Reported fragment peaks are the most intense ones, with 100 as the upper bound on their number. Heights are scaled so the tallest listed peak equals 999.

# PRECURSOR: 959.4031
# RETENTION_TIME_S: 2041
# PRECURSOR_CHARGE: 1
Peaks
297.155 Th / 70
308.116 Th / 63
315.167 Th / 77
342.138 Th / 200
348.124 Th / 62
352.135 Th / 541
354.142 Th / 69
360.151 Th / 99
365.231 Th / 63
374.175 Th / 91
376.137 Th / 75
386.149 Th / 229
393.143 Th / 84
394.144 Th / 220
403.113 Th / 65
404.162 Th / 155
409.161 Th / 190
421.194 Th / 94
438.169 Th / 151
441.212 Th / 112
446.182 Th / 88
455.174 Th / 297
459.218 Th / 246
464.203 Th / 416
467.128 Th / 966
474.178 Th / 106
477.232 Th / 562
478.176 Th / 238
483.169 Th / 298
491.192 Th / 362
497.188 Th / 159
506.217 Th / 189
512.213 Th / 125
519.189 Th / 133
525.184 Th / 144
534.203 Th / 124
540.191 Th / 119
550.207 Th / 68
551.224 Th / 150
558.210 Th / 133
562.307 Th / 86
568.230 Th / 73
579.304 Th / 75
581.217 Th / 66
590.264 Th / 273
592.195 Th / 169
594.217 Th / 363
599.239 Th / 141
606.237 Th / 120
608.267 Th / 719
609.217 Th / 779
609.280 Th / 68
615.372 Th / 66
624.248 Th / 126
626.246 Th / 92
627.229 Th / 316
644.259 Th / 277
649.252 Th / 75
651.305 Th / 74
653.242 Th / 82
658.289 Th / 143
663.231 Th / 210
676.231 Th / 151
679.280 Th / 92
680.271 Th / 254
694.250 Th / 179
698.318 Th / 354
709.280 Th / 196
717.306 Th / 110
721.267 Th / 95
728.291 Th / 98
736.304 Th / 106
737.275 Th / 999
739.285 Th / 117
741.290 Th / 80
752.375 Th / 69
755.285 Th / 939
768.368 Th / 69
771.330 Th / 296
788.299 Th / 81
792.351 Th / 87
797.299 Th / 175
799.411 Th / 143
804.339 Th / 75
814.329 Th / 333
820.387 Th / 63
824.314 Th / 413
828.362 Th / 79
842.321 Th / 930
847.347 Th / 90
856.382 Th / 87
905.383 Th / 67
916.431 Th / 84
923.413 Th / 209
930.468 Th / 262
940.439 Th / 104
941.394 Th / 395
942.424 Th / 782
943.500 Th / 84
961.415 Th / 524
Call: MGYMGSQSV
Confidence: 99%
Alternative assignments: -
Protein: Hepatocyte growth factor-regulated tyrosine kinase substrate (HGS, O14964); Protein positions: 694-702; Organism: Homo sapiens; Precursor neutral mass: 958.396 Da
Explained peaks: 315.167: y3-H2O | 352.135: b3 | 360.151: internal GSQS | 404.162: internal MGSQ | 409.161: internal GYMG | 455.174: a4 | 459.218: y5-H2O | 477.232: y5 | 483.169: b4 | 540.191: b5 | 590.264: y6-H2O | 599.239: a6 | 608.267: y6 | 609.217: b6-H2O | 609.280: y6 isotope | 627.229: b6 | 737.275: b7-H2O | 755.285: b7 | 771.330: y7 | 814.329: a8 | 824.314: b8-H2O | 828.362: y8 | 842.321: b8 | 941.394: parent-H2O

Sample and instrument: The biological source of the sample is Homo sapiens. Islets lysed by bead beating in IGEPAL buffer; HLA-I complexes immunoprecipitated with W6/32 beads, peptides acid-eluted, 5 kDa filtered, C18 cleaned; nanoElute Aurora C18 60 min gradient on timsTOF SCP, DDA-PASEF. Experimental condition: material: pancreatic islets; clinical group: non-diabetic donor; treatment: none (untreated); extract: HLA class I-bound peptides (W6/32 immunoprecipitation). The experiment did not involve protease digestion of the sample. Instrument for these spectra: timsTOF SCP.